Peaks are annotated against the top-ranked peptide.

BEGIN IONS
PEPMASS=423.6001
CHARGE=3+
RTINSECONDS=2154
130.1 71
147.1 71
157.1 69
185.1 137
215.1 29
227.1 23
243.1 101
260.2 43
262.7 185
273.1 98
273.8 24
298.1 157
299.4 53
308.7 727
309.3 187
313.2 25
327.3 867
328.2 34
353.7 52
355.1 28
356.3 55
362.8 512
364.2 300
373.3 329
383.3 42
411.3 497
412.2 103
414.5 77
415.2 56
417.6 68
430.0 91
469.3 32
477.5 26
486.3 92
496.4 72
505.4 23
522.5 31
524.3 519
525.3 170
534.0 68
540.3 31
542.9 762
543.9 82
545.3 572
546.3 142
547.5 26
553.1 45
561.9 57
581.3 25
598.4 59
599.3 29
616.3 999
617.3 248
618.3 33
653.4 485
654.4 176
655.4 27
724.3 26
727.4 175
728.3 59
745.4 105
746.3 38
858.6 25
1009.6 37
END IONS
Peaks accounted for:
147.1	y1
260.2	y2
373.3	y3
545.3	y5
273.1	y5++
616.3	y6
308.7	y6++
745.4	y7
430.0	y8++
486.3	y9++
542.9	y10++
185.1	b2
298.1	b3
524.3	b5
262.7	b5++
653.4	b6
327.3	b6++
362.8	b7++
1009.6	b10
505.4	b10++
561.9	b11++
130.1	y1-NH3
243.1	y2-NH3
356.3	y3-NH3
727.4	y7-H2O
364.2	y7-H2O++
353.7	b7-H2O++
157.1	a2
383.3	a4
411.3	b4 or b8-H2O++
525.3	b5 13C
546.3	y5 13C
617.3	y6 13C
654.4	b6 13C
746.3	y7 13C
Shortlist:
* ALLLLEAN(deam)GLIK - almost certain
Chemical formula: C59H105N13O17
Monoisotopic mass: 1267.7751 Da
Precursor error: +2.6 ppm
Bond coverage: 9 of 11
Precursor neutral mass: 1267.778 Da

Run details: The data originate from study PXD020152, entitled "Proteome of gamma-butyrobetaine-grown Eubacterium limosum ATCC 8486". The sample was obtained from Eubacterium limosum. Experimental condition: strain: ATCC 8486; genome: CP019962.1; material: cells; treatment: gamma-butyrobetaine as growth substrate; dose: 50 mM; medium: defined anaerobic low salt medium. enzyme=trypsin. Acquisition instrument: Orbitrap Fusion. MS2 resolution: low (0.5 m/z tolerance).